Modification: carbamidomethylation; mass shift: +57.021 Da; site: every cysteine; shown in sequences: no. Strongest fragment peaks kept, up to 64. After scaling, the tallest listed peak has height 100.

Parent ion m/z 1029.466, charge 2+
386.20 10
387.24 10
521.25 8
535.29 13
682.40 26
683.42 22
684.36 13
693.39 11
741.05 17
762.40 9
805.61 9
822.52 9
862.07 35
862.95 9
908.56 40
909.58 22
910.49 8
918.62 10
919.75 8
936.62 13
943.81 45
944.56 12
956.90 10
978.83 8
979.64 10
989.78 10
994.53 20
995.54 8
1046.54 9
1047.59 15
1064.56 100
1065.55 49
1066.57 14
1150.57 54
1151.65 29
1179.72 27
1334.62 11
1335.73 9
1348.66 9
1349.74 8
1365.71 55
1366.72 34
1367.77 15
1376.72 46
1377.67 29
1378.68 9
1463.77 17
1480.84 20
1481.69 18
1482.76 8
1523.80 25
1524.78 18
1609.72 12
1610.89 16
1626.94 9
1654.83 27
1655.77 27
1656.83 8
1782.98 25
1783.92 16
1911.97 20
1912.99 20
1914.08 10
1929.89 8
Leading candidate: TAYLEDWDRPEFMQEK
Probability: 0.99
Chemical formula: C92H132N22O30S
Monoisotopic mass: 2056.9200 Da
Explained intensity: 76%
Bond coverage: 13 of 15
Organism: Mesomycoplasma hyopneumoniae
Neutral mass: 2056.917 Da
Residues whose order the peaks leave open: T1-A2, P10-E11
What each peak is:
y3-NH3	387.24
y4	535.29
y5	682.40
b6	693.39
y11²⁺	741.05
y12²⁺	805.61
y13²⁺	862.07
y7	908.56
y7 M+1	909.58
y14²⁺	943.81
b8	994.53
b8 M+1	995.54
y8-NH3	1047.59
y8	1064.56
y8 M+1	1065.55
b9	1150.57
b9 M+1	1151.65
y9	1179.72
y10-NH3 or a11	1348.66
y10	1365.71
y10 M+1	1366.72
b11	1376.72
b11 M+1	1377.67
y11-NH3	1463.77
y11	1480.84
y11 M+1	1481.69
b12	1523.80
b12 M+1	1524.78
y12	1609.72
b13	1654.83
b13 M+1	1655.77
b14	1782.98
b14 M+1	1783.92
b15	1911.97
b15 M+1	1912.99

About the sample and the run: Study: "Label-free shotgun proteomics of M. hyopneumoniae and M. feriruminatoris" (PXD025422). Species listed for the study: Mesomycoplasma hyopneumoniae 232 and Mycoplasma feriruminatoris. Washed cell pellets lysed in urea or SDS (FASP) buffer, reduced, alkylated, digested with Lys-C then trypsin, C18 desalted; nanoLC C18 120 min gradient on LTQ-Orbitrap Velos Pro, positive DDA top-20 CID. Recorded for this sample: strain: 232; material: cells; medium: Hayflick medium without glucose with 0.5% sodium pyruvate; time: 48 h growth. Digestion enzyme: trypsin. Recorded with CID fragmentation (instrument: LTQ Orbitrap Velos). Fragment masses are of low resolution, good to about 0.5 m/z.